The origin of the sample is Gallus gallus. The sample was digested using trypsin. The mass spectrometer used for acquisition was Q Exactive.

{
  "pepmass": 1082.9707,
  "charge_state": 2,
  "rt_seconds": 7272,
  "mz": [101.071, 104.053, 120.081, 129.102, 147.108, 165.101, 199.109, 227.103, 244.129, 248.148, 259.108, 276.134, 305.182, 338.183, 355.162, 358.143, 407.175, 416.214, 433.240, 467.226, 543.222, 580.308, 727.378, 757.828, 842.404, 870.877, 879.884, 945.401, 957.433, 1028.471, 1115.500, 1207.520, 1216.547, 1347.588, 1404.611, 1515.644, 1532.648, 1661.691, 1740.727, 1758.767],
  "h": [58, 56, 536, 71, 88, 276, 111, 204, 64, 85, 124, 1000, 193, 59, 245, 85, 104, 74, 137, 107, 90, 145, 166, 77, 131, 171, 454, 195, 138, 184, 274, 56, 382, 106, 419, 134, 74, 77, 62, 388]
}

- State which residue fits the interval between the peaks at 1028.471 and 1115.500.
  The gap amounts to 87.029; the matching residue is serine (S) at residue mass 87.032.

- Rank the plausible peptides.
  * FQMPEQGMTSADDFFQGTK (0.99)

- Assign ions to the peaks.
  Imm-Q 101.07
Imm-M 104.05
Imm-F 120.08
y_1-18 129.10
internal-PE-28 199.11
internal-PE 227.10
b_2-17 259.11
b_2 276.13
y_3 305.18
internal-PEQ 355.16
internal-MPE 358.14
b_3 407.18
y_4-17 416.21
y_4 433.24
internal-PEQGM 543.22
y_5 580.31
y_6 727.38
y_14-18^2+ 757.83
y_7 842.40
y_16-18^2+ 870.88
y_16^2+ 879.88
y_17^2+ 945.40
y_8 957.43
y_9 1028.47
y_10 1115.50
y_11 1216.55
y_12 1347.59
y_13 1404.61
y_14-17 1515.64
y_16 1758.77